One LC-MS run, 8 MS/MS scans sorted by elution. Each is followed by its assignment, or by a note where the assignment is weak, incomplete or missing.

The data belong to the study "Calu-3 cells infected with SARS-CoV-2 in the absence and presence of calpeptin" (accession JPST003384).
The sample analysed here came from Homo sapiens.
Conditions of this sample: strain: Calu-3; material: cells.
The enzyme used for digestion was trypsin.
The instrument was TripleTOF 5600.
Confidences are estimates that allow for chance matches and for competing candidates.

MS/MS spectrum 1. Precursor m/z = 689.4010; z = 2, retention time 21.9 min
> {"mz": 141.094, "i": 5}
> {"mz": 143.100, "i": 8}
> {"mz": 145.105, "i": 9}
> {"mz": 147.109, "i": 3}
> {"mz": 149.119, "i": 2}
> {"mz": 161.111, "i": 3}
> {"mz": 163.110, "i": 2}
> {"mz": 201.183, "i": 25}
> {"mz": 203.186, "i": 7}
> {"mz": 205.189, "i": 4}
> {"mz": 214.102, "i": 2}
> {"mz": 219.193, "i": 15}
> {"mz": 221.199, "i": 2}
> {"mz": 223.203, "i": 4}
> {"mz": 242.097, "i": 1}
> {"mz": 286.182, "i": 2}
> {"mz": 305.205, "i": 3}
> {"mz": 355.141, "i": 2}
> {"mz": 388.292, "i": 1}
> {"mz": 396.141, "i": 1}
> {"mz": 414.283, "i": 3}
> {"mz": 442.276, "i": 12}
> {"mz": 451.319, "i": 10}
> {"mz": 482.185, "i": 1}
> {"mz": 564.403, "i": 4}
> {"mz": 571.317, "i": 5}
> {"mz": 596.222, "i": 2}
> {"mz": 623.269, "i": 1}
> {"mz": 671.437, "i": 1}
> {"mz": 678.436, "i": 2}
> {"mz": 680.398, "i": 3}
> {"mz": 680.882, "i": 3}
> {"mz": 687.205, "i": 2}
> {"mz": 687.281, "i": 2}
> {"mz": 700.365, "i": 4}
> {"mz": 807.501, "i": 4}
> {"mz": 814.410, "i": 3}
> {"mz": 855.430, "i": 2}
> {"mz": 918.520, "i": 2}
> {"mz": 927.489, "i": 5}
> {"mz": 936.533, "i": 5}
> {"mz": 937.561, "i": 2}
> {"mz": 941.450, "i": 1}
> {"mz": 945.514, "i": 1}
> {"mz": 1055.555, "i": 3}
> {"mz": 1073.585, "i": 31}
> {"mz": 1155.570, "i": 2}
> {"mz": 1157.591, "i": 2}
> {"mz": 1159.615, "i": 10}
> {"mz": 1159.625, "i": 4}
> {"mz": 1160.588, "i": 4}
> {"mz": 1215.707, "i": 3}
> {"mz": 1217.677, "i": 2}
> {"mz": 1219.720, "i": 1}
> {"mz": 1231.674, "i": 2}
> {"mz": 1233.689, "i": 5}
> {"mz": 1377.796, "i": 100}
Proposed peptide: (itraq8)-HEGIADK(itraq8) (prob. 0.35); (itraq8)-HEGLADK(itraq8) (prob. 0.35)
The sequence fits with Ile and with Leu.
Precursor neutral mass: 1376.787 Da
Labelled peaks (best match): 414.28 (a1) | 442.28 (b1) | 451.32 (y1) | 571.32 (b2) | 680.40 (p-H2O^2) | 680.88 (p-NH3^2) | 807.50 (y5) | 918.52 (y6-H2O) | 927.49 (b6) | 936.53 (y6) | 1377.80 (p)

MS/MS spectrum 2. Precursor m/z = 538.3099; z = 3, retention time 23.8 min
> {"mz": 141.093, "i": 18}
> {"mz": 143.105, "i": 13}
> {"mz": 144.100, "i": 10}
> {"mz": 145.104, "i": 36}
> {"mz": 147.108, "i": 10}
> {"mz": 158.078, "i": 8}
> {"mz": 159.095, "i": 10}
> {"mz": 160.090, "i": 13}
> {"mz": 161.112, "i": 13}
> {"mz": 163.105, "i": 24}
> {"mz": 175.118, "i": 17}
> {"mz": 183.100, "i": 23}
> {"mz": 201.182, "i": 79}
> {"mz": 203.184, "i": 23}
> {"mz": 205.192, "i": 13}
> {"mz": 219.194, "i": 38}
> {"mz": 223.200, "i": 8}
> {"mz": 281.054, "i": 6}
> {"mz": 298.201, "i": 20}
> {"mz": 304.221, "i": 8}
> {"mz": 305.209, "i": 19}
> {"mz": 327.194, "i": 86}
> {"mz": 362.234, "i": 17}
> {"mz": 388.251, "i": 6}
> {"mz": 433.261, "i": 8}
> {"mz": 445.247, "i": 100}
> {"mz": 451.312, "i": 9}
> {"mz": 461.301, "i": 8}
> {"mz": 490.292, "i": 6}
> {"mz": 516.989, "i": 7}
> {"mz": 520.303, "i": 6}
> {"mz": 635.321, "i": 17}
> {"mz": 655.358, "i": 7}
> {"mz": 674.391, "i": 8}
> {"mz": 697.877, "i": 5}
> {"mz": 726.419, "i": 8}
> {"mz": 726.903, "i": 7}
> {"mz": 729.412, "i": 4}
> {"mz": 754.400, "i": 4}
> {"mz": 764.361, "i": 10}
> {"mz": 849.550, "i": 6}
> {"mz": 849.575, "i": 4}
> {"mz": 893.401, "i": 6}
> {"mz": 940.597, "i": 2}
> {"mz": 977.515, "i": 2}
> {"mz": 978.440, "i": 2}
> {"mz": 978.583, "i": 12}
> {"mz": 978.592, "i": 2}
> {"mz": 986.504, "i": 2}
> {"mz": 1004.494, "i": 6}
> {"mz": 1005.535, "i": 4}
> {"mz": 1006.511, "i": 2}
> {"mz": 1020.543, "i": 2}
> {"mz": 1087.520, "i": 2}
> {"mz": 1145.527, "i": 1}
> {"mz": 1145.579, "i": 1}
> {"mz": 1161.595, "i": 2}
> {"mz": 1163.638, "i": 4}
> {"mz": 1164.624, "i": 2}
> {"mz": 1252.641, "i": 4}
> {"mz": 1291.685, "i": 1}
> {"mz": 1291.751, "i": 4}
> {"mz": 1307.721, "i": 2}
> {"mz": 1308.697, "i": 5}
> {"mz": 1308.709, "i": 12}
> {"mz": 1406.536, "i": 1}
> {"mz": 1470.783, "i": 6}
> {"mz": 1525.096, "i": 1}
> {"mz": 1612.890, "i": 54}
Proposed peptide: (itraq8)-GASDEEIK(itraq8)R (prob. 0.90)
Modifications: an iTRAQ 8-plex tag on the N-terminus and an iTRAQ 8-plex tag on K8
Theoretical neutral mass: 1611.9042 Da
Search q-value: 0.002
Precursor neutral mass: 1611.908 Da
Labelled peaks: 175.12 (y1) | 362.23 (b1) | 520.30 (b3) | 635.32 (b4) | 764.36 (b5) | 849.55 (y4) | 893.40 (b6) | 978.59 (y5) | 1006.51 (b7) | 1163.64 (y7-NH3)

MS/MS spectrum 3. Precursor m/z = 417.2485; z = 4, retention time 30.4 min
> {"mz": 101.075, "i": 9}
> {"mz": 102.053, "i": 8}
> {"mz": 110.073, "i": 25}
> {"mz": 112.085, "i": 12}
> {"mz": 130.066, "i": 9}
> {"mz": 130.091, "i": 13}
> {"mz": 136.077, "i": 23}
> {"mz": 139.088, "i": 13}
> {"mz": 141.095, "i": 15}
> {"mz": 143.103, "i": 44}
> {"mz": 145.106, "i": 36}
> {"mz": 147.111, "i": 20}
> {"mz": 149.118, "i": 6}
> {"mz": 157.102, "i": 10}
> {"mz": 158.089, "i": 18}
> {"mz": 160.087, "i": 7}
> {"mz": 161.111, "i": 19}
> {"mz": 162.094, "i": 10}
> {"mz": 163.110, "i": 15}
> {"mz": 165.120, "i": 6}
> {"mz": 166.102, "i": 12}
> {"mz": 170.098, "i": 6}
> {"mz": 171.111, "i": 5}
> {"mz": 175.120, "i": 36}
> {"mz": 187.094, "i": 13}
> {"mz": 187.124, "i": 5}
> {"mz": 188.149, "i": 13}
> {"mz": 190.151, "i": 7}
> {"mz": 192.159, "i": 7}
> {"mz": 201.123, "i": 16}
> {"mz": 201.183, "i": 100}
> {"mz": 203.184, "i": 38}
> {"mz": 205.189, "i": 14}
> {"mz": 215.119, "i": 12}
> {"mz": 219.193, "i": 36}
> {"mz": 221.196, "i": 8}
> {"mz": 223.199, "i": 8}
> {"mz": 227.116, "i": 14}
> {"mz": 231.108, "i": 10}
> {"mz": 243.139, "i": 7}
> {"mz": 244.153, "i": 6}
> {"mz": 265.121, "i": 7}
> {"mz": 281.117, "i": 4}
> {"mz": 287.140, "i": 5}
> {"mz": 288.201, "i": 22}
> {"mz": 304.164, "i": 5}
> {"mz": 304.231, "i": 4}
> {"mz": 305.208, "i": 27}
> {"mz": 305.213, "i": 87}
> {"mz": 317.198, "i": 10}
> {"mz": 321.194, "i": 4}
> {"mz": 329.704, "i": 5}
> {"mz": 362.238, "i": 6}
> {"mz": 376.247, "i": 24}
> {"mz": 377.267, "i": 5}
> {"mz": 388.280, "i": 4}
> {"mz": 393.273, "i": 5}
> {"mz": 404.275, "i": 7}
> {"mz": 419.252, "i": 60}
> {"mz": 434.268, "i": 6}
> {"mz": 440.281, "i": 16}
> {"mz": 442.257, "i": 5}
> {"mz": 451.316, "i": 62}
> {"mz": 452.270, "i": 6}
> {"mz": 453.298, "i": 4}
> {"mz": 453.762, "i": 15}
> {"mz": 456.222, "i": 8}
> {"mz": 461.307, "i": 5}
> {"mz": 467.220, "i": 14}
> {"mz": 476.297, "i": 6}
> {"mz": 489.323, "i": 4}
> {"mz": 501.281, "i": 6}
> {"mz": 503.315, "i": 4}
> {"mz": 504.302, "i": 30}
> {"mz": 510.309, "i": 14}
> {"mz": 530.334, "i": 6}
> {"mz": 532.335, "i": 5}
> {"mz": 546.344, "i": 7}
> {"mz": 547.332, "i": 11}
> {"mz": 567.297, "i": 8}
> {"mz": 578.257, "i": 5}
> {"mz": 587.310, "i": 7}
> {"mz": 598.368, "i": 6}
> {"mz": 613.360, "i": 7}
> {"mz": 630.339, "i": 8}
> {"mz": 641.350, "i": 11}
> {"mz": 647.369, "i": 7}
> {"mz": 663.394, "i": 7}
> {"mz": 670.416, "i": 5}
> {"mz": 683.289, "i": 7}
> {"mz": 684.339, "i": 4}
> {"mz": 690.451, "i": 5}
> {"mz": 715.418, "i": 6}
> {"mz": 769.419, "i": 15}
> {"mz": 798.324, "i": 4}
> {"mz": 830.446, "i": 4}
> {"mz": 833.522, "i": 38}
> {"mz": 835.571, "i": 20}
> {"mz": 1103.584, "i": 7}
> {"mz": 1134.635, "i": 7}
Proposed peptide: (itraq8)-NLDISRPDK(itraq8) (prob. 0.90)
Modifications: an iTRAQ 8-plex tag on the N-terminus and an iTRAQ 8-plex tag on K9
Theoretical neutral mass: 1664.9671 Da
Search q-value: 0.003
Precursor neutral mass: 1664.965 Da
Labelled peaks: 112.09 (R-NH3 immonium) | 305.21 (intact tag) | 419.25 (b1) | 451.32 (y1) | 453.76 (y5^2) | 510.31 (y6^2) | 532.34 (b2) | 630.34 (b3-NH3) | 647.37 (b3) | 663.39 (y3) | 830.45 (b5-NH3) | 1134.64 (y7)

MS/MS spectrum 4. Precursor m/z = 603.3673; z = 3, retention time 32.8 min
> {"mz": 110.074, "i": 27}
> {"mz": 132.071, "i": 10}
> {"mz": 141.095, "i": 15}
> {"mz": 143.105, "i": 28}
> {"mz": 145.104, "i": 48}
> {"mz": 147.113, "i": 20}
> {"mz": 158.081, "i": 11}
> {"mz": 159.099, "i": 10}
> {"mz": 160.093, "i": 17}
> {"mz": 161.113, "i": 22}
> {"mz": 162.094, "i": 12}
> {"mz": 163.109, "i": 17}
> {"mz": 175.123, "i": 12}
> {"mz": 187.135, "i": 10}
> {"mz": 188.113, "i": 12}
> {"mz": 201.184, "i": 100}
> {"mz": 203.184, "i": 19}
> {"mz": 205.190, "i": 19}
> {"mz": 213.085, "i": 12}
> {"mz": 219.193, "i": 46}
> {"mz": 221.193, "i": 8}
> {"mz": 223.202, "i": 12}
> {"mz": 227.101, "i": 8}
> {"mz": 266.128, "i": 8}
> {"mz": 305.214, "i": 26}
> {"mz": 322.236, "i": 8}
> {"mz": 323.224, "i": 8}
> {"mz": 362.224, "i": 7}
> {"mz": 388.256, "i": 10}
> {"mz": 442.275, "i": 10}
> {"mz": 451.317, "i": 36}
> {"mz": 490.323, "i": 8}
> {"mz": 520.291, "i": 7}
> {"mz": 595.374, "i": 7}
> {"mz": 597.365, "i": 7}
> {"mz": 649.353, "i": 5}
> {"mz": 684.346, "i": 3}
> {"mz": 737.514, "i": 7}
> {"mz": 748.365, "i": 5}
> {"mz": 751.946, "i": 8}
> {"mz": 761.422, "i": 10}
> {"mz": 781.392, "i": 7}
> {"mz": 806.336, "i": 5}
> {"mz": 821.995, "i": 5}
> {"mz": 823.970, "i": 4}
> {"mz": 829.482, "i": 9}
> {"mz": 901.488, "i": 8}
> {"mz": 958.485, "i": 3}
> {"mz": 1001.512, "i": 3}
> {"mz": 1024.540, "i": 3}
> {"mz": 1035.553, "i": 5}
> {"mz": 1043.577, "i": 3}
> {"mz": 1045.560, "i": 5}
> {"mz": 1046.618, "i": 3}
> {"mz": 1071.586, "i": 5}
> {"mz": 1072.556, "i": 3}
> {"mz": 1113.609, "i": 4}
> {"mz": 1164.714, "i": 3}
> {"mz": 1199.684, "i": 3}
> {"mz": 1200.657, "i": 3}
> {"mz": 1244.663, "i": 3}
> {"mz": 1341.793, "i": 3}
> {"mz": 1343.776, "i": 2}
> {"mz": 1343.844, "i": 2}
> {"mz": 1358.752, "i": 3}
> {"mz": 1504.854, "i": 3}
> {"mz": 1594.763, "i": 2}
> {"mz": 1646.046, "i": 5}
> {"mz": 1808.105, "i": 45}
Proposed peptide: (itraq8)-K(itraq8)IESFGSK(itraq8) (prob. 0.80)
Precursor neutral mass: 1807.080 Da
Labelled peaks: 305.21 (intact tag) | 451.32 (y1) | 490.32 (b3^2) | 595.37 (y3) | 597.37 (p-H2O^3) | 737.51 (b1) | 829.48 (y5) | 1071.59 (y7) | 1808.11 (p)

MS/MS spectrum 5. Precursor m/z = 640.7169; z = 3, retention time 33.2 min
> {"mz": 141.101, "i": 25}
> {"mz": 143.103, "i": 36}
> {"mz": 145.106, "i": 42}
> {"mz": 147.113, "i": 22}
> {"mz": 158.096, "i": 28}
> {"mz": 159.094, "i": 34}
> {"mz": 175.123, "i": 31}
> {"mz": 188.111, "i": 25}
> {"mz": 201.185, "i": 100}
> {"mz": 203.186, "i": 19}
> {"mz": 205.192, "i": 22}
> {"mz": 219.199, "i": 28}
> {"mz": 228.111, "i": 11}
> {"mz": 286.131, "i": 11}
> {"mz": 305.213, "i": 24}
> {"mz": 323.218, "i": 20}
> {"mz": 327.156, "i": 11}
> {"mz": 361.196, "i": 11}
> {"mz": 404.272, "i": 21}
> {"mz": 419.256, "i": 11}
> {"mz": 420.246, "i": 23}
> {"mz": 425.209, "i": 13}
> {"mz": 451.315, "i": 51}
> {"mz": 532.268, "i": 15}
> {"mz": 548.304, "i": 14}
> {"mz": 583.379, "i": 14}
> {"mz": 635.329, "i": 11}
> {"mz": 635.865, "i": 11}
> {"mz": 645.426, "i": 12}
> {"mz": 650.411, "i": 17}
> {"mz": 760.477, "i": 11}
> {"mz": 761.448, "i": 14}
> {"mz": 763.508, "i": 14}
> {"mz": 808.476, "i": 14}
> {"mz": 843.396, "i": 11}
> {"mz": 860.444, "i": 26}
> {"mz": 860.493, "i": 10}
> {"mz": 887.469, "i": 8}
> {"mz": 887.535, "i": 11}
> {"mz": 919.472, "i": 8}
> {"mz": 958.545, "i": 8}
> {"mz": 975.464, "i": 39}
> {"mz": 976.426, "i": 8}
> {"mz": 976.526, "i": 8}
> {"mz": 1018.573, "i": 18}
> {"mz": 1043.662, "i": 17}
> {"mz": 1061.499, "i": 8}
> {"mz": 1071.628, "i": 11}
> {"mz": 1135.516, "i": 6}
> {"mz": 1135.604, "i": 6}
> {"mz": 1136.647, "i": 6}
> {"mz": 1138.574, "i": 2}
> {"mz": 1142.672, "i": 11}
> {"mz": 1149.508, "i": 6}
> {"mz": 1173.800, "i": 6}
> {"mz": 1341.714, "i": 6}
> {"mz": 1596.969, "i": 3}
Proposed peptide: (itraq8)-LRPESALAQAQK(itraq8) (prob. 0.90)
Modifications: an iTRAQ 8-plex tag on the N-terminus and an iTRAQ 8-plex tag on K12
Theoretical neutral mass: 1919.1414 Da
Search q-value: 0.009
Precursor neutral mass: 1919.129 Da
Labelled peaks: 451.32 (y1) | 635.87 (b9^2) | 650.41 (y3) | 761.45 (y4-NH3) | 887.54 (b5) | 958.55 (b6) | 1071.63 (b7) | 1142.67 (b8)

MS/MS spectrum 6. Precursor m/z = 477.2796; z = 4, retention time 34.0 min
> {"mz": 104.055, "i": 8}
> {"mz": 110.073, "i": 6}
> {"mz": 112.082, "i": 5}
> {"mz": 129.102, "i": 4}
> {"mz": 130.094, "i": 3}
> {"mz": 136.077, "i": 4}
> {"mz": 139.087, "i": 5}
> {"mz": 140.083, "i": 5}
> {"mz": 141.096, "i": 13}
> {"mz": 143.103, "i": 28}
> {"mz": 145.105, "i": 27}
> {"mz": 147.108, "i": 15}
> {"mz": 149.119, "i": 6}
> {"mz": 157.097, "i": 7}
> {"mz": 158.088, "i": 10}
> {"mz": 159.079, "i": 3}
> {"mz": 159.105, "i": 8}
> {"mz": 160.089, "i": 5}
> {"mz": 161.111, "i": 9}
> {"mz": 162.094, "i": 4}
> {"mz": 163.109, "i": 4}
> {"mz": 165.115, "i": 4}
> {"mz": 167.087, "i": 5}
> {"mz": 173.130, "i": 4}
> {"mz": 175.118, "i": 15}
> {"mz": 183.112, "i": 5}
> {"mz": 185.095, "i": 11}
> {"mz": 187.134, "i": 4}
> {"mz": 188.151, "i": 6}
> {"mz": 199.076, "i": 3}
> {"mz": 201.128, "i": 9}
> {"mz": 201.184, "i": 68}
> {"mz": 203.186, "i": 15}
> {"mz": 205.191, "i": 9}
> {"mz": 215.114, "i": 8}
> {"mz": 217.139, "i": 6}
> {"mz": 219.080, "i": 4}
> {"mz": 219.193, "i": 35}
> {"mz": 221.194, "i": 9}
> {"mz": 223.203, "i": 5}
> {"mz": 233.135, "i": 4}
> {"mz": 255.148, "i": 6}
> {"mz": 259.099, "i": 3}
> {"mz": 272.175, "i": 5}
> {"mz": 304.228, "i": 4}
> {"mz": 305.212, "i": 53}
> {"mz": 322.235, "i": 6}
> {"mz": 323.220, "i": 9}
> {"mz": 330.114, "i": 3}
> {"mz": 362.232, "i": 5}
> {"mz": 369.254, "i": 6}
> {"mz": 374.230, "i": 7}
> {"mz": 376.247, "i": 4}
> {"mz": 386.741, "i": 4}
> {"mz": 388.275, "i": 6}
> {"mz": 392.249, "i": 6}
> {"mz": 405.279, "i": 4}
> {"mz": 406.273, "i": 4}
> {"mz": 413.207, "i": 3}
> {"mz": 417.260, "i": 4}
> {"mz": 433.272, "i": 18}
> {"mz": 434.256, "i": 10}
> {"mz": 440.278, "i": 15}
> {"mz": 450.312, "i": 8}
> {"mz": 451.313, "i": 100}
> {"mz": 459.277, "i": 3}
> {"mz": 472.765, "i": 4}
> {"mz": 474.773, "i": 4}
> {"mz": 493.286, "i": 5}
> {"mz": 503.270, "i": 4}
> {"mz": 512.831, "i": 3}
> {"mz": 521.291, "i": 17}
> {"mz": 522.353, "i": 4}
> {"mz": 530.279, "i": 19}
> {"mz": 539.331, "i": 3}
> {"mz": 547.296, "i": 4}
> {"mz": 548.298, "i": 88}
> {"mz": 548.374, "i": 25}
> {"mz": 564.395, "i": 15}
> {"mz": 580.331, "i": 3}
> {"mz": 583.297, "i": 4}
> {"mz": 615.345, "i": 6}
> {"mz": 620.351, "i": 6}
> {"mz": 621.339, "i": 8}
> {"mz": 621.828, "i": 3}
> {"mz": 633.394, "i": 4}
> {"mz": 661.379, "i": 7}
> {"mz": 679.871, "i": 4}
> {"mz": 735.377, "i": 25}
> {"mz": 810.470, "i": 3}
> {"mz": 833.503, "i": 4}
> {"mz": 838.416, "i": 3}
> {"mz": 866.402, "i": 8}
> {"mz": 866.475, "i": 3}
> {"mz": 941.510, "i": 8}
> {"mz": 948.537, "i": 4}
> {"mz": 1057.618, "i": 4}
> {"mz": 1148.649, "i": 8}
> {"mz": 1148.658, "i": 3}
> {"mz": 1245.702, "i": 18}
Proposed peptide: (itraq8)-QDLPSLDEK(itraq8)PR (prob. 0.99)
Modifications: an iTRAQ 8-plex tag on the N-terminus and an iTRAQ 8-plex tag on K9
Theoretical neutral mass: 1905.0781 Da
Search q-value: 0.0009
Precursor neutral mass: 1905.089 Da
Labelled peaks: 175.12 (y1) | 255.15 (y2-NH3) | 272.18 (y2) | 305.21 (intact tag) | 405.28 (a1) | 417.26 (y4^2) | 433.27 (b1) | 472.77 (p-H2O^4) | 474.77 (y5^2) | 530.28 (b2-H2O) | 548.30 (b2) | 633.39 (a3) | 661.38 (b3) | 833.50 (y4) | 866.48 (b10^2) | 941.51 (b6-NH3) | 948.54 (y5) | 1148.66 (y7) | 1245.70 (y8)

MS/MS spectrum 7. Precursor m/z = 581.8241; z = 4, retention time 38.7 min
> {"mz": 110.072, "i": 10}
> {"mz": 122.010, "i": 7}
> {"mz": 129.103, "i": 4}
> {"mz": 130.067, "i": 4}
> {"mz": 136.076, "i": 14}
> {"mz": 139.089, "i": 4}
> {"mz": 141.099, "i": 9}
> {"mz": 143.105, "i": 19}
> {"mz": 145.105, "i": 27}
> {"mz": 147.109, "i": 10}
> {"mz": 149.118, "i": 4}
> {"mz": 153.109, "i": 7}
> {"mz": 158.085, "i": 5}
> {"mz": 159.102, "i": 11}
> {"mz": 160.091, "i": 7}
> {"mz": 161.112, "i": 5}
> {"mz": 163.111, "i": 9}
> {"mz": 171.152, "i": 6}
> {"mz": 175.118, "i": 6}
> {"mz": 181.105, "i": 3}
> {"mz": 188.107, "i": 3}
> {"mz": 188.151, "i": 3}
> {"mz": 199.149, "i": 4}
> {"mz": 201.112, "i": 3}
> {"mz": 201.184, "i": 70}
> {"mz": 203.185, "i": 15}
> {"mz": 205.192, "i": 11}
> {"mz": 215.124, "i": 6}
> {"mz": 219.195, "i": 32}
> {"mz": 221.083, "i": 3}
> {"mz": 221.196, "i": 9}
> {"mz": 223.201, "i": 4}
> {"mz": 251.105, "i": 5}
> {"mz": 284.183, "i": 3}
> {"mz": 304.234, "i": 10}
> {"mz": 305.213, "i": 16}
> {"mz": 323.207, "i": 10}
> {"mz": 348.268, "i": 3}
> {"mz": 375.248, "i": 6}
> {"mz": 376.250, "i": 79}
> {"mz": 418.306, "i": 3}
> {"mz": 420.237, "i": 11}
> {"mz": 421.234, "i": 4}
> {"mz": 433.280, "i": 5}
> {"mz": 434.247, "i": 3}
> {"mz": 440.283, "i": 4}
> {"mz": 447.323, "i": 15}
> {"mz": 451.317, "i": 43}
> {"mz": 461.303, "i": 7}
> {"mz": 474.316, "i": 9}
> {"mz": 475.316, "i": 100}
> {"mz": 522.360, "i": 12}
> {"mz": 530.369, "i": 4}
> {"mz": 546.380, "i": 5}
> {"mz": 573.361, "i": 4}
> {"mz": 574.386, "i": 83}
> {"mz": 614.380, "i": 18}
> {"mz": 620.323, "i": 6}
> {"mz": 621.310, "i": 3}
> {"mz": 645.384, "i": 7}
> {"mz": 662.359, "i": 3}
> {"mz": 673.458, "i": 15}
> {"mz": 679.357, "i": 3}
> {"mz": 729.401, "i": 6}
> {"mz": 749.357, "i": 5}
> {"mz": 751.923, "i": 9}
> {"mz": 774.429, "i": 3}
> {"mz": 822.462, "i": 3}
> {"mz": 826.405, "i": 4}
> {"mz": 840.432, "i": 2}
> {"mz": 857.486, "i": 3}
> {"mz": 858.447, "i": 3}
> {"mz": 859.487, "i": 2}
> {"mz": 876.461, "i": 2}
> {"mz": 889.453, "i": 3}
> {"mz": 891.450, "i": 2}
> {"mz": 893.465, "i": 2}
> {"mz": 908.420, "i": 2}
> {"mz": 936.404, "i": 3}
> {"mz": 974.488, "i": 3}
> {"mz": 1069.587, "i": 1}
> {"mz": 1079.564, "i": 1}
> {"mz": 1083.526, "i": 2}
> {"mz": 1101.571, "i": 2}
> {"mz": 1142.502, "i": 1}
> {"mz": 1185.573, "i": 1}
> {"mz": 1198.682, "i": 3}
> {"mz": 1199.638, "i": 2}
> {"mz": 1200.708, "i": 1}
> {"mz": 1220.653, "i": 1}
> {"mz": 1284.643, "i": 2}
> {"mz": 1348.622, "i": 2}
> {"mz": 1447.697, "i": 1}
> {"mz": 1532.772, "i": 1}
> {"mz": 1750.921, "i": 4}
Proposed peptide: (itraq8)-AVVVC(mmts)PK(itraq8)DEDYK(itraq8) (prob. 0.99)
Modifications: an iTRAQ 8-plex tag on the N-terminus, methylthio (MMTS) blocking on C5, an iTRAQ 8-plex tag on K7 and an iTRAQ 8-plex tag on K12
Theoretical neutral mass: 2323.2684 Da
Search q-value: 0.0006
Precursor neutral mass: 2323.267 Da
Labelled peaks: 136.08 (Y immonium) | 305.21 (intact tag) | 376.25 (b1) | 447.32 (a2) | 451.32 (y1) | 475.32 (b2) | 574.39 (b3) | 614.38 (y2) | 645.38 (int. PK(itraq8)D) | 673.46 (b4) | 679.36 (int. C(mmts)PK(itraq8)) | 729.40 (y3) | 751.92 (y7^2) | 774.43 (int. PK(itraq8)DE) | 822.46 (b5) | 826.41 (y8^2) | 840.43 (y4-H2O) | 858.45 (y4) | 889.45 (int. PK(itraq8)DED) | 1750.92 (y9)

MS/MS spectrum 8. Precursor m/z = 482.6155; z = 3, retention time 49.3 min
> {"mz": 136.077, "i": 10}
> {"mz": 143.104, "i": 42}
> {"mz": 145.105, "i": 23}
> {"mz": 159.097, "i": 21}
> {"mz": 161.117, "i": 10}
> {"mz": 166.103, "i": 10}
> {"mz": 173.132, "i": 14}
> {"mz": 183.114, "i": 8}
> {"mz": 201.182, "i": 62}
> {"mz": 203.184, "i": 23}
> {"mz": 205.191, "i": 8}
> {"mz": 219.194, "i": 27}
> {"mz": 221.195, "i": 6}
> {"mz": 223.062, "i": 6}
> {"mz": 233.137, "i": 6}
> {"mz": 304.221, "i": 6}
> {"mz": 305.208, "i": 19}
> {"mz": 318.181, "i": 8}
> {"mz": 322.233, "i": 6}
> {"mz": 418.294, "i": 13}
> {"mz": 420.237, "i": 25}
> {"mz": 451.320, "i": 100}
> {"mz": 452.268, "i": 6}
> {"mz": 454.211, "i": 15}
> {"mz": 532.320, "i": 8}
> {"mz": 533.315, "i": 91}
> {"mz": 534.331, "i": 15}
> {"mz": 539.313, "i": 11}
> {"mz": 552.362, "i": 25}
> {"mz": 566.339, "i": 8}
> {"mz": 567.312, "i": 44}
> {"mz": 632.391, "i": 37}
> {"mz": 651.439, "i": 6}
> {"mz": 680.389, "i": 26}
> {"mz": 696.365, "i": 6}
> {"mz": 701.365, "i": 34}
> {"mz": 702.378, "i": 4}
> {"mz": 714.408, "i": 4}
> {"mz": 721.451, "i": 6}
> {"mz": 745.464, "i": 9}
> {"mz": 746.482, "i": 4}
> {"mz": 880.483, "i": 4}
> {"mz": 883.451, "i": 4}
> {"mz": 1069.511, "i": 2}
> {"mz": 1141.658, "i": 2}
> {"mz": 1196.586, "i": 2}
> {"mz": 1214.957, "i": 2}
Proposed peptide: (itraq8)-LDVLC(mmts)TK(itraq8) (prob. 0.98)
Modifications: an iTRAQ 8-plex tag on the N-terminus, methylthio (MMTS) blocking on C5 and an iTRAQ 8-plex tag on K7
Theoretical neutral mass: 1444.8243 Da
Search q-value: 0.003
Precursor neutral mass: 1444.825 Da
Labelled peaks: 305.21 (intact tag) | 418.29 (b1) | 451.32 (y1) | 533.32 (b2) | 552.36 (y2) | 632.39 (b3) | 701.37 (y3) | 745.46 (b4)